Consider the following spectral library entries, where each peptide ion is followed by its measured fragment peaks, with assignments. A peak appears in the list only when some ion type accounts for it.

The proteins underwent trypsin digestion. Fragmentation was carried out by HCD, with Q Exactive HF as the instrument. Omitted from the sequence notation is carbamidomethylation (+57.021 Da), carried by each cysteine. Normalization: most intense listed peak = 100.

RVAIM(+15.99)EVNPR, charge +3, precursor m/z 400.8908
102.055 19 imm. E
112.087 11 imm. R-NH3
120.081 16 b2-NH3(2+)
143.118 28 internal-VA-CO
157.109 6 y1-H2O
158.093 8 y1-NH3
171.113 9 internal-VA
175.119 70 y1
255.145 20 y2-NH3
272.172 33 y2
294.171 12 b5(2+)
299.219 11 a3
327.214 48 b3
369.188 15 y3-NH3
379.556 20 parent-CH4SO(3+)
386.215 56 y3
412.303 31 a4
440.298 100 b4
485.283 33 y4
587.333 13 b5
596.315 10 y5-H2O
614.325 49 y5
652.378 7 b6-CH4SO
688.381 8 a6
697.363 7 y6-CH4SO
716.376 18 b6
P(correct): 99%

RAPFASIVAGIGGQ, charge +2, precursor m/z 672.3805
101.072 24 imm. Q
115.051 10 internal-GG
120.081 55 imm. F
129.066 12 y1-H2O
130.050 43 y1-NH3
143.118 16 internal-VA-CO
147.077 100 y1
171.113 13 internal-VA
173.129 15 internal-SI-CO
183.113 7 internal-SI-H2O
187.072 27 y2-NH3
201.124 14 internal-SI
204.098 38 y2
228.135 11 internal-VAG
243.109 6 y3-H2O
244.093 10 y3-NH3
261.120 48 y3
363.208 8 b7-H2O(2+)
372.214 7 b7(2+)
374.203 8 y4
421.748 17 b8(2+)
431.224 10 y5
457.267 8 b9(2+)
502.262 8 y6
612.325 7 b6-H2O
630.335 8 b6
715.425 13 a7
743.420 23 b7
814.493 19 a8
842.488 23 b8
885.531 16 a9
913.526 23 b9
942.553 7 a10
970.547 53 b10
1055.636 43 a11
1083.632 16 b11
1112.658 7 a12
1140.652 15 b12
1169.679 7 a13
1197.676 12 b13
P(correct): 99%